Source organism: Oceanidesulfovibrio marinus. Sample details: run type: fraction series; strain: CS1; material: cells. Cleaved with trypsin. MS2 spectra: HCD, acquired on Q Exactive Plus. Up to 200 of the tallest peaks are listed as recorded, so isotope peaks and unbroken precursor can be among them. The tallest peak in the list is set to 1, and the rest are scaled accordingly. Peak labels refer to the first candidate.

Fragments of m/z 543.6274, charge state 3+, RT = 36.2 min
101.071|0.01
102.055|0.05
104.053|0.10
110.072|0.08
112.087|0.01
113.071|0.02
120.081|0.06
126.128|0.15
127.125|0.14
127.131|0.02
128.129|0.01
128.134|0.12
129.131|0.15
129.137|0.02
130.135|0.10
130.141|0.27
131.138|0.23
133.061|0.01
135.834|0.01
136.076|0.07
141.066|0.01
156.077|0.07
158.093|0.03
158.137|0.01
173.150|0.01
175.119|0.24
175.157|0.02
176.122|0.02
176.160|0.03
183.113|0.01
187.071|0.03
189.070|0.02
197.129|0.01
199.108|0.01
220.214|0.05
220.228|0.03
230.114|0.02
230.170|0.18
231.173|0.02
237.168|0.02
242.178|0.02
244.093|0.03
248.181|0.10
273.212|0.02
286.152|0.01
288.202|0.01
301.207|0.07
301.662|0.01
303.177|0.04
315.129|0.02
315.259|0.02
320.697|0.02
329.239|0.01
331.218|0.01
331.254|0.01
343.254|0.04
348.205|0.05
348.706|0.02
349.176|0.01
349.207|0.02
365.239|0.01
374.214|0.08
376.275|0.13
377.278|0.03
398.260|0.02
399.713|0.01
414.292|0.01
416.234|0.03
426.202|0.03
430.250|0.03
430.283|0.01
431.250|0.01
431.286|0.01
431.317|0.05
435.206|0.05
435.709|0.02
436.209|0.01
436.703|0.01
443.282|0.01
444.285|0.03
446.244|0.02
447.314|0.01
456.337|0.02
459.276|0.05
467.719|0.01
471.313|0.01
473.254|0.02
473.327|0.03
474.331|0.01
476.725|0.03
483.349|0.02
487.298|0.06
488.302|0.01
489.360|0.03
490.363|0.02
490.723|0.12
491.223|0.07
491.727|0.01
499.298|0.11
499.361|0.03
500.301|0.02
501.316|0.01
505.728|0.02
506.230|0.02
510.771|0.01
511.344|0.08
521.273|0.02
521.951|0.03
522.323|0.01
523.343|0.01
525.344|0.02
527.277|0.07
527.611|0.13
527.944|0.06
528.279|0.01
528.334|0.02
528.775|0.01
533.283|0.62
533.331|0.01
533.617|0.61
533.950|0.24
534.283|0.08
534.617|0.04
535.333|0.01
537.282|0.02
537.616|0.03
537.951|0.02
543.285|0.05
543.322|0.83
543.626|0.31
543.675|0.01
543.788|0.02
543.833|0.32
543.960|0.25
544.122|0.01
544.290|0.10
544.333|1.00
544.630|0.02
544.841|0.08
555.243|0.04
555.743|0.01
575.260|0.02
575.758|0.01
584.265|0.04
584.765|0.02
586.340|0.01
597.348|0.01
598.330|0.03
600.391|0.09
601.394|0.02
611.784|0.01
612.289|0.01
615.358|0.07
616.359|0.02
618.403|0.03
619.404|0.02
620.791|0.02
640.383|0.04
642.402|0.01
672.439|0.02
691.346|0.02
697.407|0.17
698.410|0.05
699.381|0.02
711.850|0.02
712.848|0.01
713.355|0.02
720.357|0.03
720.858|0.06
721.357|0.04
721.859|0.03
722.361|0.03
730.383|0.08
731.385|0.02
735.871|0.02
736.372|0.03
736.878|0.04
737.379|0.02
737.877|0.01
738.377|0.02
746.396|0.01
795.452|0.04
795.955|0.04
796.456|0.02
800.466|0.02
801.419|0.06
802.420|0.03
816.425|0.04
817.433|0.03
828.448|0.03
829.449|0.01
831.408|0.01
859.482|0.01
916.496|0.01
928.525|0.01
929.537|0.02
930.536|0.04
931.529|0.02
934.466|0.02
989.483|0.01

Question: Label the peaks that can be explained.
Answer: 175.119: y1+; 303.177: y2+; 374.214: y3+; 487.298: y4+; 615.358: y5+; 730.383: y6+; 801.419: y7+; 989.483: y9+; 301.207: b1+; 398.260: b2+; 511.344: b3+; 640.383: b4+; 697.407: b5+; 828.448: b6+; 158.093: y1-NH3+; 286.152: y2-NH3+; 598.330: y5-NH3+; 713.355: y6-NH3+; 273.212: a1+; 483.349: a3+; 537.616: parent-H2O+++; 543.626: parent+++; 315.129: internal ADQ; 101.071: imm(Q); 102.055: imm(E); 104.053: imm(M); 112.087: imm(R-NH3); 230.170: cleaved tag; 126.128: reporter ion; 127.125: reporter ion; 127.131: reporter ion; 128.129: reporter ion; 128.134: reporter ion; 129.131: reporter ion; 129.137: reporter ion; 130.135: reporter ion; 130.141: reporter ion; 131.138: reporter ion; 176.122: y1+ 13C; 231.173: cleaved tag 13C; 488.302: y4+ 13C; 537.951: parent-H2O+++ 13C; 616.359: y5+ 13C; 698.410: b5+ 13C; 731.385: y6+ 13C; 802.420: y7+ 13C; 829.449: b6+ 13C

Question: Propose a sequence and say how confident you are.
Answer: [TMT6plex]-APIEGMADQLAQR (99%)

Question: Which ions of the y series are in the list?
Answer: y1, y2, y3, y4, y5, y6, y7 and y9.

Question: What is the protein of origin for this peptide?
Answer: P-type Zn(2+) transporter (DQK91_01210, A0A6P1ZMR0), residues 333 to 345; it is shared, with other genes numbering 1.